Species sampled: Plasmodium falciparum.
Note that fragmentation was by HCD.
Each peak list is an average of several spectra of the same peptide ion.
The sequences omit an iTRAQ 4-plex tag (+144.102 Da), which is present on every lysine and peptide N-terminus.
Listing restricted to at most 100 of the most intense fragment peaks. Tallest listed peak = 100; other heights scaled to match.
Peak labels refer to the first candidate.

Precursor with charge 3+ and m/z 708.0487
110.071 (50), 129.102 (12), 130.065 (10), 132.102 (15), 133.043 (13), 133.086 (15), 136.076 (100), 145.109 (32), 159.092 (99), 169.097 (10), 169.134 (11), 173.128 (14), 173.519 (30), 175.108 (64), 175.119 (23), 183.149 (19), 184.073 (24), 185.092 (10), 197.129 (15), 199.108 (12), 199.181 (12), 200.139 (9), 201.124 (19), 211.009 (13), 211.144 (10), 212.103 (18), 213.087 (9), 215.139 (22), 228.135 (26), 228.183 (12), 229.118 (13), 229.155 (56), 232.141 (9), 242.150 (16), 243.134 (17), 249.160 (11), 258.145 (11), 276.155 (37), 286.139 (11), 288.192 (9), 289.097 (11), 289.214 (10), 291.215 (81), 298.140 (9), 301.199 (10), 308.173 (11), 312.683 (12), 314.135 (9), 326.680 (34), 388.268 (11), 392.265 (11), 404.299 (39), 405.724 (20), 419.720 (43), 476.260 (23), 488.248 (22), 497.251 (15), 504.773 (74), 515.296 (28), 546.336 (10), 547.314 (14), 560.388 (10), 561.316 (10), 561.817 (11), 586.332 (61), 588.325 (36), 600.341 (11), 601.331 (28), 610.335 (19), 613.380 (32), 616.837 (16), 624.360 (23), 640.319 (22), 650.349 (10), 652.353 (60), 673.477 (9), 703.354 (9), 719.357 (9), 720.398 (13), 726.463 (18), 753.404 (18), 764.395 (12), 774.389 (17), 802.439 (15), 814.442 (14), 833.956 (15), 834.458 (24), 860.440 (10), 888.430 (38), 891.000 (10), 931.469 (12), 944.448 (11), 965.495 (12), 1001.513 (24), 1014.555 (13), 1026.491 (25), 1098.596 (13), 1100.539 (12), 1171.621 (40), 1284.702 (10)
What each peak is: {"y1": 175.119, "y2": 232.141, "y5": 588.325, "y6": 703.354, "y7": 774.389, "y8": 888.430, "y9": 1001.513, "y11": 1171.621, "y12": 1284.702, "b4": 515.296, "b5": 652.353, "b5 2+": 326.680, "b6 2+": 419.720, "b7 2+": 476.260, "b8 2+": 504.773, "b9 2+": 561.316, "b17-H2O 2+": 965.495, "a5": 624.360, "ALG internal": 242.150, "LGH internal": 308.173, "H immonium": 110.071, "W immonium": 159.092, "whole tag": 145.109, "b9 2+ 13C": 561.817}
Peptide candidates:
1. EALGHWLGLLNADGWIGR 0.99
Mods: only the fixed ones
Molecular formula: C95[13C]3H148N27[15N]O25
Intensity explained: 34%
Cleavages seen: 12 of 17